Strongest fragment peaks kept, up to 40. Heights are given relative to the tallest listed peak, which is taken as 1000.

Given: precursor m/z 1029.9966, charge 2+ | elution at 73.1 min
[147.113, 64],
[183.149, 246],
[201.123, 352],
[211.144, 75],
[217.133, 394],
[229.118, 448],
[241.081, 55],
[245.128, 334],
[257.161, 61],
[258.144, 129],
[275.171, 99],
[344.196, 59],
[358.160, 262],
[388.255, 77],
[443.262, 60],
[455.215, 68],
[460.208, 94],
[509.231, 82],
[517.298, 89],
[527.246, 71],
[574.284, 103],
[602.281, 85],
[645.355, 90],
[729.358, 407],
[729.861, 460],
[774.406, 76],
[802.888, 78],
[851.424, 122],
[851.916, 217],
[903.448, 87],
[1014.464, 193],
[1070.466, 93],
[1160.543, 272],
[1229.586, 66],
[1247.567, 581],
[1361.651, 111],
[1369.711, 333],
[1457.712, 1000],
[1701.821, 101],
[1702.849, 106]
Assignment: VEEPFPLSEQEEQEIQK
Probability correct: 0.99
PTMs: none | Molecular formula: C90H139N21O34 | Error: -0.3 ppm | Explained intensity: 81% | Bonds covered: 12 of 16 | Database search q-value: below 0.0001 | From protein: tRNA pseudouridine synthase 4 (PUS4, P48567) | Position in protein: 247-263 | Taxon: Saccharomyces cerevisiae | Measured neutral mass: 2057.979 Da | Residues whose order the peaks leave open: V1-E2, P6-L7, E9-Q10
Labelled peaks:
mz,ion
147.113,y1
183.149,internal-PL-CO
201.123,a2
211.144,internal-PL
217.133,internal-PF-CO
229.118,b2
245.128,internal-PF
257.161,y2-H2O
258.144,y2-NH3
275.171,y2
358.160,b3
388.255,y3
455.215,b4
517.298,y4
574.284,a5
602.281,b5
645.355,y5
729.358,y12 2+
729.861,y12 2+ iso1
802.888,y13 2+
851.424,y14 2+
903.448,y7
1014.464,y8-NH3
1160.543,y9
1247.567,y10
1457.712,y12
1701.821,y14

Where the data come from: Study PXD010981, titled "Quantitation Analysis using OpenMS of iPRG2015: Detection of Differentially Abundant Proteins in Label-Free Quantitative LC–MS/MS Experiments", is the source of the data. The sample was obtained from Saccharomyces cerevisiae. Sample conditions: strain: S288c (ATCC 204508); material: tryptic digest of whole cells with spiked-in protein digests; spike-in mixture: sample 1. Protease used: trypsin. The mass spectrometer used was Q Exactive, with HCD as the fragmentation method.